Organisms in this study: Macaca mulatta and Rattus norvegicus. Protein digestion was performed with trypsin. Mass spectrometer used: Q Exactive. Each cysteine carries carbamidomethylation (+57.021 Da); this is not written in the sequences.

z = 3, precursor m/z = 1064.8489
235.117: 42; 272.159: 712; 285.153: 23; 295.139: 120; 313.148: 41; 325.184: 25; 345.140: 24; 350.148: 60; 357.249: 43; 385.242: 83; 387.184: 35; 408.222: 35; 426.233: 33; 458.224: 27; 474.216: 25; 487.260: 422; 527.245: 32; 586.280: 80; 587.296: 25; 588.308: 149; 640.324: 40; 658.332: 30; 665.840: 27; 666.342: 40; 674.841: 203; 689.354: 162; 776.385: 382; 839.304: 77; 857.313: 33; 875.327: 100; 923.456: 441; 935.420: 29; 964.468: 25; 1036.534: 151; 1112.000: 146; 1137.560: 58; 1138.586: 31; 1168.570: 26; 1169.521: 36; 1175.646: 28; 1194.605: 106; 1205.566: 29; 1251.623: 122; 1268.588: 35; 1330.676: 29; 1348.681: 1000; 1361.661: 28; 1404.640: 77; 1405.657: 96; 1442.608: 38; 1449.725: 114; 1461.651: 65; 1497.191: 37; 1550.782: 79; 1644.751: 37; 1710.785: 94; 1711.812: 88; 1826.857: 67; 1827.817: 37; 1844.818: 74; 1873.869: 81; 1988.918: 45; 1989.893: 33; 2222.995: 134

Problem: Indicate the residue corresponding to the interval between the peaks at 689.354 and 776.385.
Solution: The match is serine (S): gap 87.031, residue mass 87.032.

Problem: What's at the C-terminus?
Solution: Arginine (R).

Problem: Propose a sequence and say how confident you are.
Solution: TVAISDAAQLPHDYCTTPGGTLFSTTPGGTR [almost certain, 99%]

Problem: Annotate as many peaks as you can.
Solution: 1348.68 y14 | 272.16 b3 | 923.46 y9 | 487.26 y5 | 776.39 y8 | 674.84 y14^2 | 689.35 y7 | 1036.53 y10 | 588.31 y6 | 1112.00 y21^2 | 2223.00 y21 | 1251.62 y13 | 1449.73 y15 | 1194.61 y12 | 1710.79 y17 | 385.24 b4 | 1873.87 y18 | 1550.78 y16 | 1404.64 y27^2 | 1844.82 b17 | 1988.92 y19 | 357.25 a4 | 235.12 internal PH | 313.15 internal TPGG | 640.32 b7-H2O | 666.34 y14-H2O^2 isotope | 1827.82 b17-NH3 | 387.18 internal AISD | 426.23 internal PGGTL | 658.33 b7 | 1330.68 y14-H2O | 665.84 y14-H2O^2 | 587.30 b6 | 345.14 internal SDAA

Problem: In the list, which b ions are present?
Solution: b3, b4, b6, b7 and b17.

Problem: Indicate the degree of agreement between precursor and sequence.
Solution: The calculated m/z is 1064.8471, so the error is +1.7 ppm.

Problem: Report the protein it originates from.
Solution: Eukaryotic translation initiation factor 4E-binding protein 2 (EIF4EBP2, F7FDD1, Macaca mulatta), residues 21 to 51.

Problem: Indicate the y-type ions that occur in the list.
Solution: y5, y6, y7, y8, y9, y10, y12, y13, y14, y15, y16, y17, y18, y19, y21 and y27.